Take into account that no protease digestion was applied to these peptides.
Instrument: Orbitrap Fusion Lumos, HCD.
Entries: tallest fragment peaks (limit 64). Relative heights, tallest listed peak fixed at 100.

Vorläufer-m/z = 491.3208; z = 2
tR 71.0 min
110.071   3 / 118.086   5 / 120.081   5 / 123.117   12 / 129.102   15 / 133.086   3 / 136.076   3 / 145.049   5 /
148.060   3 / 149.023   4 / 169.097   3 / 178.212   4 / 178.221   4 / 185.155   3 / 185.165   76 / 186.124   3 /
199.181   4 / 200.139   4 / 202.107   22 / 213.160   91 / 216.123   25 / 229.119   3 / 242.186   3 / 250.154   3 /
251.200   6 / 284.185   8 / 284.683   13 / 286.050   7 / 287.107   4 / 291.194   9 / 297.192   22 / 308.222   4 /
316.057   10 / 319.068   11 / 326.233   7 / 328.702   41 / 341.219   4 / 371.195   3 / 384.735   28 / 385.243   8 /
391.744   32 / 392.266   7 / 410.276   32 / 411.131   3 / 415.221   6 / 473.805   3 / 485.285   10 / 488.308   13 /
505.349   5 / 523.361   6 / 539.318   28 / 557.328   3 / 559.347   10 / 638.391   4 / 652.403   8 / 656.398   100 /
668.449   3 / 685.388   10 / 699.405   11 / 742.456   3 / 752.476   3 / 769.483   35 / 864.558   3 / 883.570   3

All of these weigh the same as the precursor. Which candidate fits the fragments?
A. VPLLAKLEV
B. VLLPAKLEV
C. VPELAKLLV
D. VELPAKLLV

Choose B, VLLPAKLEV. The b and y ions that match come to 4 for A, 9 for B, 3 for C and 4 for D.

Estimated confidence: confident
Annotation:
- y6, 656.398
- b2, 213.160
- a2, 185.165
- y6(2+), 328.702
- y7, 769.483
- internal LPAK, 410.276
- internal PAKLE, 539.318
- internal PAK, 297.192
- y4, 488.308
- y5, 559.347
- y7(2+), 385.243
- y1, 118.086
- internal AK, 200.139
- y6-H2O, 638.391
- y2-H2O, 229.119
- b8, 864.558
- internal PA, 169.097
- internal KL, 242.186